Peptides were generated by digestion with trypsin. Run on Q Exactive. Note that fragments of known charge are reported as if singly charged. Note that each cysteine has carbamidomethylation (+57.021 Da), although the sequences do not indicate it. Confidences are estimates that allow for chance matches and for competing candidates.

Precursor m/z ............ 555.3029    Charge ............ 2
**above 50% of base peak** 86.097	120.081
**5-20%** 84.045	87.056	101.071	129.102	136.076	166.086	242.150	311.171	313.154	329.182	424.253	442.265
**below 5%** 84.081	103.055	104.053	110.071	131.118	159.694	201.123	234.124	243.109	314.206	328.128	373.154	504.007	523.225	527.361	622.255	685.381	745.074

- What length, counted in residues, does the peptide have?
  Residue count: 9.

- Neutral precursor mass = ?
  A neutral mass of 1108.591 Da follows from (m/z − 1.00728) × 2.

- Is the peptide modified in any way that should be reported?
  Modifications to report: none.

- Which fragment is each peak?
  120.081: imm F, 86.097: imm L/I, 166.086: y1, 242.150: b2, 101.071: imm Q, 442.265: b4, 84.045: imm Q-17, 329.182: b3, 87.056: imm N, 313.154: y2, 311.171: b3-18, 424.253: b4-18, 243.109: internal-QN, 201.123: internal-SL, 314.206: internal-SLL

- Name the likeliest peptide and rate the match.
  IQSLLQNFF
Conf.: very high
Lower-ranked matches: n/a

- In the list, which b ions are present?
  b2, b3 and b4.

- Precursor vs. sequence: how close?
  The calculated m/z comes out at 555.3031, for an error of -0.4 ppm.

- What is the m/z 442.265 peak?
  The peak at m/z 442.265 belongs to b4, i.e. the first 4 residues (IQSL), charge 1+.

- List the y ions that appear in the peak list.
  y1 and y2.